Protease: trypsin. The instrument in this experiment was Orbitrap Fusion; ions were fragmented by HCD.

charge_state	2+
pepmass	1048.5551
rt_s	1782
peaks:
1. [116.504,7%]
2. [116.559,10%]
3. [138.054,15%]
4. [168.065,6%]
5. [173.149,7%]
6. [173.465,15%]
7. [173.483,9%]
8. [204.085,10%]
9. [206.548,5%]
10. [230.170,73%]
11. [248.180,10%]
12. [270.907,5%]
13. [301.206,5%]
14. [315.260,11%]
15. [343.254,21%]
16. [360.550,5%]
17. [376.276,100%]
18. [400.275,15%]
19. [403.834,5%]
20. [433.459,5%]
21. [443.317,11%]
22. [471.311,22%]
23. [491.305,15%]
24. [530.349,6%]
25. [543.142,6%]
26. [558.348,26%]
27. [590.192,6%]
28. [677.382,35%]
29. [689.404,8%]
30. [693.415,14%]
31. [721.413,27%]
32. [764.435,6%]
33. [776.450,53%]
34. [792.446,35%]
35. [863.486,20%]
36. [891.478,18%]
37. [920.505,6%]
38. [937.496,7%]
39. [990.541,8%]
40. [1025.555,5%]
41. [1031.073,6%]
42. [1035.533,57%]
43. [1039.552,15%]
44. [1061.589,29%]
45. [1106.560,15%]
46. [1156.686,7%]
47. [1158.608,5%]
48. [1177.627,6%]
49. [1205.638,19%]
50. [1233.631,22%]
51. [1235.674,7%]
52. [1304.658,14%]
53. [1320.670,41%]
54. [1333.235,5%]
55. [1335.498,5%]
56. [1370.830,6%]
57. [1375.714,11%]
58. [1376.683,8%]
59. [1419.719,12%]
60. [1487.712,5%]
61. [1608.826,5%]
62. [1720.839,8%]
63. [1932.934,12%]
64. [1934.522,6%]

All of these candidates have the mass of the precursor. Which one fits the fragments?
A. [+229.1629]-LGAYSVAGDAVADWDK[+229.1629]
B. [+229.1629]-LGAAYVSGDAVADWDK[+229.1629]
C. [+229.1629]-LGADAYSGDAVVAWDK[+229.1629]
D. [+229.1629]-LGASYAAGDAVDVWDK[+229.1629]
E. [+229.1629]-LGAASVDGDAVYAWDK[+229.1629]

Answer: D

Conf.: almost certain, 99%
Annotated peaks: tag ion = 230.170, a1 = 315.260, b1 = 343.254, y1 = 376.276, b2 = 400.275, a3 = 443.317, b3 = 471.311, y2 = 491.305, a4 = 530.349, b4 = 558.348, y3 = 677.382, a5 = 693.415, b5 = 721.413, y4 = 776.450, b6 = 792.446, b7 = 863.486, y5 = 891.478, b8 = 920.505, y6 = 990.541, b9 = 1035.533, parent-H2O²⁺ = 1039.552, y7 = 1061.589, b10 = 1106.560, y8-H2O = 1158.608, b11 = 1205.638, y9 = 1233.631, y10 = 1304.658, b12 = 1320.670, y11 = 1375.714, b13 = 1419.719, b15 = 1720.839